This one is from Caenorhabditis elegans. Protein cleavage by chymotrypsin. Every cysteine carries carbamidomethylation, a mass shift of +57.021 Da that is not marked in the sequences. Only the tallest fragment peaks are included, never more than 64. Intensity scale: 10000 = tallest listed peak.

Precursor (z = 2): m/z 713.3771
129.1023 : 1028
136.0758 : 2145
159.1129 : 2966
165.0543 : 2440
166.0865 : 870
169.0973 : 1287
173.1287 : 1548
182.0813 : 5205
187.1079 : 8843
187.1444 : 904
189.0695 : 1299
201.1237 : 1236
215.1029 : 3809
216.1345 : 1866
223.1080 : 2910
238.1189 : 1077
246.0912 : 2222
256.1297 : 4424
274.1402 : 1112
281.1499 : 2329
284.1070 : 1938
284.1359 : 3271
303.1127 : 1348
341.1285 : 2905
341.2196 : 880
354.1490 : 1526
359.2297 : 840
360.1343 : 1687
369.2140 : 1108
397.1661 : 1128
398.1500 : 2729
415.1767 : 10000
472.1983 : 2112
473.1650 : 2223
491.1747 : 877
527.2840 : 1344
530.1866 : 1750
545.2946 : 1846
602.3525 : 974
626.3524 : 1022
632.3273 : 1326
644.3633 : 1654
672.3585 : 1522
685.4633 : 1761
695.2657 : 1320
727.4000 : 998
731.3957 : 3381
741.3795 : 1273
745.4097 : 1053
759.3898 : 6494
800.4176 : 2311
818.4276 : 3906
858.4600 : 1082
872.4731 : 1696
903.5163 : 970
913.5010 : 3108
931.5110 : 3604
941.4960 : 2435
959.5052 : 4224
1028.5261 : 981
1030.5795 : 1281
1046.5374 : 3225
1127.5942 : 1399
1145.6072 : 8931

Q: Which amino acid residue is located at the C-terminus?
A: Y (tyrosine).

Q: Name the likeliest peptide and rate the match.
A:
1. VSSISKESIVDVY 0.99

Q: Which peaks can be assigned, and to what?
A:
y1	182.0813
y2	281.1499
b2	187.1079
b3	274.1402
b6	602.3525
b7	731.3957
b8	818.4276
b9	931.5110
b10	1030.5795
b11	1145.6072
b2-H2O	169.0973
b3-H2O	256.1297
b4-H2O	369.2140
b8-H2O	800.4176
b9-H2O	913.5010
b11-H2O	1127.5942
a2	159.1129
a9	903.5163
imm. Y	136.0758

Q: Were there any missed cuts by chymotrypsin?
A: No missed sites.